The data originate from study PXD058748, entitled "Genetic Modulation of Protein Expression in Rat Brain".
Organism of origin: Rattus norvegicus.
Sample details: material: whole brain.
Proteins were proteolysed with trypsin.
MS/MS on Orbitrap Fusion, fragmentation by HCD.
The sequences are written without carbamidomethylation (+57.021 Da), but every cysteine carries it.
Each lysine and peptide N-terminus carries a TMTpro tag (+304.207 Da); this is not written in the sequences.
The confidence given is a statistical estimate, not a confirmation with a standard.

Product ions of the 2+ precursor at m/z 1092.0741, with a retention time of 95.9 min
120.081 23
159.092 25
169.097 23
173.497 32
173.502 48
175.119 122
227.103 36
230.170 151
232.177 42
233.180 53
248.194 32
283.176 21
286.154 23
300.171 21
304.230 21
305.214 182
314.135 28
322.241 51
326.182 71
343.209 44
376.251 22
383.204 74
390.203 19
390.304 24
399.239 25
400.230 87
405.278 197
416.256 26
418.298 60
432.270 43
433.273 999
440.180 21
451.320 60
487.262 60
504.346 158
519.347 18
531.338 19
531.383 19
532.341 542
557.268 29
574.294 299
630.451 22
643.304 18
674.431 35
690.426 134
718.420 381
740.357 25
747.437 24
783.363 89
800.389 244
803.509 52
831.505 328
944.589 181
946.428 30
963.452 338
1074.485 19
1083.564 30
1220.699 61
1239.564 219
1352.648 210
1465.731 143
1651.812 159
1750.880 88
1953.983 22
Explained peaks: 175.12 y1 +R, 343.21 y3 +PA, 400.23 y4 +G, 487.26 y5 +S, 574.29 y6 +S, 800.39 y8 +PE, 963.45 y9 +Y, 1239.56 y11 +FE, 1352.65 y12 +L, 1465.73 y13 +L, 1651.81 y14 +W, 1750.88 y15 +V, 433.27 b1 +Q, 532.34 b2 +V, 718.42 b3 +W, 831.51 b4 +L, 944.59 b5 +L, 1220.70 b7 +FE, 326.18 y3-17, 383.20 y4-17, 557.27 y6-17, 783.36 y8-17, 946.43 y9-17, 1074.49 y10-18, 405.28 a1, 504.35 a2, 690.43 a3, 803.51 a4, 1083.56 precursor-17^2, 169.10 internal PA, 227.10 internal PE, 286.15 internal VW, 300.17 internal WL, 314.14 internal PES, 390.20 internal LFE, 399.24 internal VWL, 440.18 internal FEY, 120.08 immonium F, 159.09 immonium W, 305.21 whole tag
Call: QVWLLFEYPESSGPAR
ID confidence: 99%
Calculated monoisotopic mass: 2182.1383 Da; Mass error: -2.2 ppm; Backbone bonds with an ion: 12 of 15; Neutral mass: 2182.134 Da; Stretches of unproven order: F6-E7, P9-E10, P14-A15